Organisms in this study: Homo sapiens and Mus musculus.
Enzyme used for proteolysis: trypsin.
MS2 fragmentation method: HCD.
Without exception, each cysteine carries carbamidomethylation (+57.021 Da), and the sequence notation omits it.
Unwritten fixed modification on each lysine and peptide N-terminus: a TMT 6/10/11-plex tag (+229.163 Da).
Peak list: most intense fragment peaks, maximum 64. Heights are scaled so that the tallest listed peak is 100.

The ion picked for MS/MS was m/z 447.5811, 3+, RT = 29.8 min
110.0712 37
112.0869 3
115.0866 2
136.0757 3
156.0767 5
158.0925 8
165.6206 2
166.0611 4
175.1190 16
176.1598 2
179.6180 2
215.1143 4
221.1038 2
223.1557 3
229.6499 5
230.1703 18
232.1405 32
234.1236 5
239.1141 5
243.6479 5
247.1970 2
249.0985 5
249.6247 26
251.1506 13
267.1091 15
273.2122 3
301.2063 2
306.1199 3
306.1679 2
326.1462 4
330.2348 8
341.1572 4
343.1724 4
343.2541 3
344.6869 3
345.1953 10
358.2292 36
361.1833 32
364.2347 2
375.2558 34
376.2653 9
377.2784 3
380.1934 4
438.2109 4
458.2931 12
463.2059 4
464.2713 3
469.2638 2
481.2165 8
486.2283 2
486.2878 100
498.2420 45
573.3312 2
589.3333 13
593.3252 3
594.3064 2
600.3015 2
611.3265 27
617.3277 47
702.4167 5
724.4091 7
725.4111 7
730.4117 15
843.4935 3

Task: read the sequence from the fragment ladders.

With m/z 447.5811 and charge 3+, the precursor has a neutral mass of 1339.721 Da.

Reading from the C-terminal end, the y series starts at water plus a proton (19.018):
y1 175.1190: +156.1012 = R
y2 232.1405: +57.0215 = G
y3 361.1833: +129.0428 = E
y4 498.2420: +137.0587 = H
y5 611.3265: +113.0845 = L/I
y6 724.4091: +113.0826 = L/I
Whole peptide (MH+) minus the last y ion: 616.32 = a gap, not read here

The b ions, taken from the N-terminus, build up from a proton (1.007):
b1 358.2292: +357.2219 = Q with the terminal +229.16
b2 486.2878: +128.0586 = Q
b3 617.3277: +131.0399 = M
b4 730.4117: +113.0840 = L/I
b5 843.4935: +113.0818 = L/I

The peptide in the match is QQMLLHEGR, at 1339.723 Da by calculation. The mass differences alone cannot distinguish L from I.

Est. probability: 99%
Marked peaks: 175.1190 y1+, 232.1405 y2+, 361.1833 y3+, 498.2420 y4+, 249.6247 y4++, 611.3265 y5+, 306.1679 y5++, 724.4091 y6+, 358.2292 b1+, 486.2878 b2+, 617.3277 b3+, 730.4117 b4+, 843.4935 b5+, 158.0925 y1-NH3+, 215.1143 y2-NH3+, 343.1724 y3-H2O+, 481.2165 y4-NH3+, 469.2638 b2-NH3+, 600.3015 b3-NH3+, 330.2348 a1+, 458.2931 a2+, 589.3333 a3+, 702.4167 a4+, 223.1557 internal LH-CO, 239.1141 internal HE-CO, 249.0985 internal HE-H2O, 251.1506 internal LH, 267.1091 internal HE, 364.2347 internal LLH, 380.1934 internal LHE, 110.0712 H immonium, 112.0869 R-NH3 immonium, 230.1703 cleaved tag